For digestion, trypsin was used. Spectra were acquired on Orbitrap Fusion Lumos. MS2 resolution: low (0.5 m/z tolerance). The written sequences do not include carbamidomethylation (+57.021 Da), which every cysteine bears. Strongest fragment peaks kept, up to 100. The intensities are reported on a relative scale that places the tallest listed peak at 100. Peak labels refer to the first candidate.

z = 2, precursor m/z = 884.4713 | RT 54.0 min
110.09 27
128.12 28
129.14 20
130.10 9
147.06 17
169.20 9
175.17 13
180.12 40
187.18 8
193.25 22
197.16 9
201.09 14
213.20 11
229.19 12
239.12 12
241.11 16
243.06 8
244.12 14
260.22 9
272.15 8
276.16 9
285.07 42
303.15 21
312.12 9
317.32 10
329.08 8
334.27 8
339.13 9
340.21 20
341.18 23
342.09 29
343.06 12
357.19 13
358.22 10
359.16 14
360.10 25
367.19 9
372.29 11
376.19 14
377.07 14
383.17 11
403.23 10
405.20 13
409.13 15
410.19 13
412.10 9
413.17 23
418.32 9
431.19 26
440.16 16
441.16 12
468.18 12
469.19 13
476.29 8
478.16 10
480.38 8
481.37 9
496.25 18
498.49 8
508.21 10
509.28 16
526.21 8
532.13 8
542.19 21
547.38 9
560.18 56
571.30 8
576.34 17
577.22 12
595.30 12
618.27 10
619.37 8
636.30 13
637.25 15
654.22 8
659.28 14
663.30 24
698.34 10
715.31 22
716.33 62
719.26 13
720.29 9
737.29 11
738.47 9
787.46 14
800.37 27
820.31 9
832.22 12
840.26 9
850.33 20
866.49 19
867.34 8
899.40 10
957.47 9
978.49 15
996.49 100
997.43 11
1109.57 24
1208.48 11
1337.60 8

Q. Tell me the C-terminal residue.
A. Lysine, written K.

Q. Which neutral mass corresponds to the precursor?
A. (m/z − 1.00728) × 2 = 1766.928 Da.

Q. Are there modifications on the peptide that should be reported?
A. Yes; acetylation on the N-terminus and oxidation on M2.

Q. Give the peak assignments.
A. 110.09: immonium H, 128.12: a1, 147.06: y1, 260.22: y2, 285.07: b2-H2O, 303.15: b2, 342.09: b3-H2O, 360.10: b3, 403.23: a4, 413.17: b4-H2O, 431.19: b4, 532.13: a5, 542.19: b5-H2O, 560.18: b5, 576.34: y6, 659.28: b6, 663.30: y7, 800.37: y8, 899.40: y9, 978.49: y10-H2O, 996.49: y10, 997.43: y10 iso1, 1109.57: y11, 1337.60: y13

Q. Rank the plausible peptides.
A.
- (ac)-LM(ox)GAEVIPVHSGSATLK 0.90

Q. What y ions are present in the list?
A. y1, y2, y6, y7, y8, y9, y10, y11 and y13.

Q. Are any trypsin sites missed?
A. Missed sites: 0.